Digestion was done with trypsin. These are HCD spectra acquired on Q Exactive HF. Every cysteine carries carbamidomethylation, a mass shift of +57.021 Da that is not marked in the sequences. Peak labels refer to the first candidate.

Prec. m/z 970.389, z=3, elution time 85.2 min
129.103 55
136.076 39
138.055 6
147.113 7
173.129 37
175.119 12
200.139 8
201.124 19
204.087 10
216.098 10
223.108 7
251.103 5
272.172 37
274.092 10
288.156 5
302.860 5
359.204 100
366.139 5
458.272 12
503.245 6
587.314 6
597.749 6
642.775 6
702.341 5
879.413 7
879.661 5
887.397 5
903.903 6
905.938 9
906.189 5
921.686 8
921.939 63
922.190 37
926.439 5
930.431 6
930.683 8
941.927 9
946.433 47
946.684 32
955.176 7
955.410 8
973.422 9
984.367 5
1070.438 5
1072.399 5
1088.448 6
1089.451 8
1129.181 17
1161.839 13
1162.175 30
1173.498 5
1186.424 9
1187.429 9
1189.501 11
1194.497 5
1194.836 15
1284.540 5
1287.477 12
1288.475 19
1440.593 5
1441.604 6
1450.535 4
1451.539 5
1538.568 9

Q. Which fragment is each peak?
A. y(3) (359.204) | immonium Y (136.076) | a(2) (173.129) | y(2) (272.172) | b(2) (201.124) | y(1) (175.119) | y(4) (458.272) | y(11) (1287.477) | y(11)-H3PO4 (1189.501) | y(10) isotope (1187.429) | y(9)-H3PO4 (973.422) | y(10) (1186.424) | b(5) (503.245) | b(15)-H2O (1441.604) | y(10)-H3PO4 (1088.448) | y(5) (587.314) | y(12) isotope (1451.539) | y(8) (984.367) | y(6) (702.341) | b(3) (288.156) | y(12) (1450.535)

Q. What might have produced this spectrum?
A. SISQSSTDSYSSAASYTDSS(+79.97)DDEVSPR
ID confidence: 85%
Alternatives: SISQSSTDSYSSAASYTDS(+79.97)SDDEVSPR (10%)

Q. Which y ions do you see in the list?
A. y1, y2, y3, y4, y5, y6, y8, y10, y11 and y12.

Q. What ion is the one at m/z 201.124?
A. The m/z 201.124 peak is b(2), meaning the first 2 residues (SI), charge 1+.